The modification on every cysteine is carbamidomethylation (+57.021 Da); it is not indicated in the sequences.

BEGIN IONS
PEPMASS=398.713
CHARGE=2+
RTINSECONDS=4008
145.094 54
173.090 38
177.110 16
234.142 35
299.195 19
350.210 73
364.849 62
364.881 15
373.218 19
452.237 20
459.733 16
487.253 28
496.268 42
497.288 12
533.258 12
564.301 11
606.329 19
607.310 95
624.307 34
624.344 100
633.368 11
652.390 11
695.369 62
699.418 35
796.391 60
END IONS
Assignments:
ion	m/z
y2	234.142
y4	496.268
y5	624.344
y6	695.369
b2	173.090
y5-H2O	606.329
y5-NH3	607.310
a2	145.094
Ranking:
#1 TAQVYSK (prob. 0.95)
Calculated monoisotopic mass: 795.4127 Da
Bond coverage: 4 of 6
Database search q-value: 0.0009
Residues the ladder does not order: V4-Y5, S6-K7

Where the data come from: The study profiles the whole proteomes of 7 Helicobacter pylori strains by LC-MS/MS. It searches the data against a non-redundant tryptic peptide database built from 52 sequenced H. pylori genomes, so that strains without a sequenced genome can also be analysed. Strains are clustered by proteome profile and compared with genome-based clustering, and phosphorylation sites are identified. Recorded for this sample: organism: Helicobacter pylori. enzyme=trypsin.